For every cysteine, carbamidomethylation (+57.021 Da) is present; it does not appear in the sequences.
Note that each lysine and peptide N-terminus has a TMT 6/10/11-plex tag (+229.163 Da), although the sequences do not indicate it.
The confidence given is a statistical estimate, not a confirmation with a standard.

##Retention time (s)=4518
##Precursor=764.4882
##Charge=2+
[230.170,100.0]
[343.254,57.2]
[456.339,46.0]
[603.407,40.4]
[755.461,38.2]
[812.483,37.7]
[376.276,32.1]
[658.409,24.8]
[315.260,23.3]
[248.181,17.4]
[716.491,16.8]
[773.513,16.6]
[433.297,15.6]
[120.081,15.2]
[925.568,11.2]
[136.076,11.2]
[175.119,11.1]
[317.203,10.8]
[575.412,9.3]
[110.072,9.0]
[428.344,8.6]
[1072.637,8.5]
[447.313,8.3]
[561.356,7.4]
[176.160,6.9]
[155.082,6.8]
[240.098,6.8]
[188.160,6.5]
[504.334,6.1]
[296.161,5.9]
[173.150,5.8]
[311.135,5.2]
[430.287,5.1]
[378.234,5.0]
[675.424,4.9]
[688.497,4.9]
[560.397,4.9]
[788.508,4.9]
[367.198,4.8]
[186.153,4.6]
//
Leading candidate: LIFLGPPGAGK
Confidence in the match: secure, 99%
Modified residues: only the fixed ones
Molecular formula: C68[13C]8H124N14[15N]2O16
Calculated mass: 1526.9590 Da
Explained intensity: 80%
Cleavages seen: 10 of 10
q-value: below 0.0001
Species: Synechococcus elongatus
Measured neutral mass: 1526.962 Da
Fragment matches: 376.28 = y(1) | 433.30 = y(2) | 504.33 = y(3) | 561.36 = y(4) | 658.41 = y(5) | 755.46 = y(6) | 378.23 = y(6)++ | 812.48 = y(7) | 925.57 = y(8) | 1072.64 = y(9) | 343.25 = b(1) | 456.34 = b(2) | 603.41 = b(3) | 716.49 = b(4) | 773.51 = b(5) | 315.26 = a(1) | 428.34 = a(2) | 575.41 = a(3) | 688.50 = a(4) | 155.08 = int. GP | 120.08 = imm. F | 230.17 = intact tag

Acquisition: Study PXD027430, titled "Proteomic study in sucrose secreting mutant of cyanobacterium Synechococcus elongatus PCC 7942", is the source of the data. Sample origin: Synechococcus elongatus PCC 7942 = FACHB-805. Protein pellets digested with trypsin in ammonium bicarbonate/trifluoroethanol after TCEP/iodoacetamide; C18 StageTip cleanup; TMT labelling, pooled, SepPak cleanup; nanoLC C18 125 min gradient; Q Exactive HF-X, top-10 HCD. Sample conditions: strain: PCC 7942. Protease: trypsin.